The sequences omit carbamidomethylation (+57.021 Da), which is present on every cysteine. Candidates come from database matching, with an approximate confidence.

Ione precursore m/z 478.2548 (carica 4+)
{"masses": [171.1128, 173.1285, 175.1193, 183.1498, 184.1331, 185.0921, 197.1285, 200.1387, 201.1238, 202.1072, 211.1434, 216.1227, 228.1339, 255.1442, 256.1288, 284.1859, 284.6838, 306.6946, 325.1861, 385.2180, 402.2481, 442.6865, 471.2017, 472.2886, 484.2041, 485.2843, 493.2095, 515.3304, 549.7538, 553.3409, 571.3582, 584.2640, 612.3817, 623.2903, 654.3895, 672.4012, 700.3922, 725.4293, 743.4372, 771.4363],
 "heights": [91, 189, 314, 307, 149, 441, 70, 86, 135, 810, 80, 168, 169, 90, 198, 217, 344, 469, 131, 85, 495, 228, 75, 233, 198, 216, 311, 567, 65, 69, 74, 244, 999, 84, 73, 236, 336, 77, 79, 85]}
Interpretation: VDRHDM(ox)NTLSLPLNIR
Confidence: 99%
Molecular formula: C80H136N26O26S
Share of listed intensity explained: 56%
Bond coverage: 8 of 15
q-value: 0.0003
Neutral mass: 1908.990 Da
Stretches of unproven order: V1-D5, M6-N7, S10-L11, N14-I15
Annotation:
- 173.1285: internal-LS-CO
- 175.1193: y1
- 183.1498: internal-LP-CO
- 200.1387: internal-LN-CO
- 201.1238: internal-LS
- 211.1434: internal-LP
- 228.1339: internal-LN
- 306.6946: y5++
- 325.1861: internal-PLN
- 385.2180: y3-NH3
- 402.2481: y3
- 442.6865: b7++
- 484.2041: b8-H2O++
- 493.2095: b8++
- 515.3304: y4
- 549.7538: b9++
- 584.2640: b10-H2O++
- 612.3817: y5
- 623.2903: b5

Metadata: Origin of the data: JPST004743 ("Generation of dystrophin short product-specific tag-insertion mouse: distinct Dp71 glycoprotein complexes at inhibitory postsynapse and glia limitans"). The sample was prepared from Mus musculus. The study built a mouse with a hemagglutinin (HA) tag inserted specifically into the short dystrophin product Dp71, to follow native Dp71 expression in the brain. Anti-HA pull-downs were used to find Dp71 binding partners in synaptic and glial complexes. The one run deposited comes from the tag-insertion (transgenic) mouse. Digestion protease: trypsin. Acquired on Q Exactive with HCD.